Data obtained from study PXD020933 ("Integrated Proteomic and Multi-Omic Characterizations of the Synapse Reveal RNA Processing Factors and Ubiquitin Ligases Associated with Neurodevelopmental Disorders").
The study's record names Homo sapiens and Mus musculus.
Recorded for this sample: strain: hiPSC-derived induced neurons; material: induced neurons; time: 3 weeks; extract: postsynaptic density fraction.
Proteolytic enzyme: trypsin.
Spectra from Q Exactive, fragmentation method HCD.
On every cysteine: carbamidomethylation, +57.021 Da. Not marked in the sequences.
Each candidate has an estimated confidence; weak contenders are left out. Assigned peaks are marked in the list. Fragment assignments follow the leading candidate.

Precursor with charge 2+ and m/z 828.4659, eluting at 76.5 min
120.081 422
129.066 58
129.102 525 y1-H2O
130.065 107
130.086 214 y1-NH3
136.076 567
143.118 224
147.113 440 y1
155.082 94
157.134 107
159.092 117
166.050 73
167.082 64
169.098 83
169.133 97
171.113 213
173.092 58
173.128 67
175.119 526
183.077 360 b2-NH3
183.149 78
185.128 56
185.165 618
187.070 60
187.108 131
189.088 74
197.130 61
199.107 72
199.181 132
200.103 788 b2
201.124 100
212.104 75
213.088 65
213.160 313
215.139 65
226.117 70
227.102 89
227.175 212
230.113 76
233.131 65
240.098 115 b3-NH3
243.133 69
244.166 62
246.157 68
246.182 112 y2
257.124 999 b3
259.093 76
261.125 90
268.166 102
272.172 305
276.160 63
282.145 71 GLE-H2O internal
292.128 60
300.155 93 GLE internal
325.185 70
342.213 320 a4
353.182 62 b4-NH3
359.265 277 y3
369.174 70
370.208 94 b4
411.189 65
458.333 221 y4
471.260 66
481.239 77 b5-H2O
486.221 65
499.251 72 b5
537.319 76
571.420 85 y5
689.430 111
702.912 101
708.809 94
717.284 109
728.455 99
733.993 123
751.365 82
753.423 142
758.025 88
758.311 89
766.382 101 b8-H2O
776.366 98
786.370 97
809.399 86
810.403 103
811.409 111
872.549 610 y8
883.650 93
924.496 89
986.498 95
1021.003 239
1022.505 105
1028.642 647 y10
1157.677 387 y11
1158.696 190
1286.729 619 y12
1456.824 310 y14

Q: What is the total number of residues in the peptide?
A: 16 residues long.

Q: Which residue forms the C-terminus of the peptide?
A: It is lysine (K).

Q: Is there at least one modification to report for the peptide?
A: The answer is no.

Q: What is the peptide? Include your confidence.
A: AQGLEEGVAETLVLVK (prob. 0.99)